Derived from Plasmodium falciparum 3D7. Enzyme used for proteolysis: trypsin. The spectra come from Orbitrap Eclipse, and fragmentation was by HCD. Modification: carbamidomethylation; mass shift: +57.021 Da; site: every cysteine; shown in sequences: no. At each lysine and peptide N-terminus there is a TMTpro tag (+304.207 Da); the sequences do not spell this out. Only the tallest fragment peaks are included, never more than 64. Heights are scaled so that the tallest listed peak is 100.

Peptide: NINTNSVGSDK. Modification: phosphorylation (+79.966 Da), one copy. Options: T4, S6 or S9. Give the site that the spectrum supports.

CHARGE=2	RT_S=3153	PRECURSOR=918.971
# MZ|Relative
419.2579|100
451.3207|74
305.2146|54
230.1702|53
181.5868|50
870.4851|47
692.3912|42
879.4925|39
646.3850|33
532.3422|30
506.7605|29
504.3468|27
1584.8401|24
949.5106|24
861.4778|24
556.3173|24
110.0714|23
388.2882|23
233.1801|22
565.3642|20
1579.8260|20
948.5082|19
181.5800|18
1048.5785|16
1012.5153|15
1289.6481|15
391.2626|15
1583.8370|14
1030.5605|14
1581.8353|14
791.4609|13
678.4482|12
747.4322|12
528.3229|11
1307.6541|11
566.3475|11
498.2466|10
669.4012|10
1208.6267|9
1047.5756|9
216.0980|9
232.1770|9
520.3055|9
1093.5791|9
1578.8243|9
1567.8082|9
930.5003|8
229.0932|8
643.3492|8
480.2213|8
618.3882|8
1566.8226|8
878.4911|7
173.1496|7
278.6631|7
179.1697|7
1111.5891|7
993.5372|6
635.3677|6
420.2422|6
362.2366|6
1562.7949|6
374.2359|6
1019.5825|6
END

Compatible with b6 at 948.5082 and b7 at 1047.5756: S9. Not compatible: S6. S9 fits b4 at 747.4322, b5 at 861.4778 and b6 at 948.5082; the alternative, T4, fails to. Site: S9. Peptide: NINTNSVGS[+79.9663]DK.

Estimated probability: 99%
Labelled peaks: 419.2579 -> b1; 451.3207 -> y1; 305.2146 -> whole tag; 692.3912 -> y4-H3PO4; 646.3850 -> b3; 532.3422 -> b2; 504.3468 -> a2; 861.4778 -> b5; 948.5082 -> b6; 391.2626 -> a1; 791.4609 -> y5-H3PO4; 747.4322 -> b4; 566.3475 -> y2; 1047.5756 -> b7; 1093.5791 -> y8-H3PO4; 930.5003 -> b6-H2O; 480.2213 -> y6-NH3++; 618.3882 -> a3; 878.4911 -> y6-H3PO4; 635.3677 -> y3-H3PO4; 1019.5825 -> a7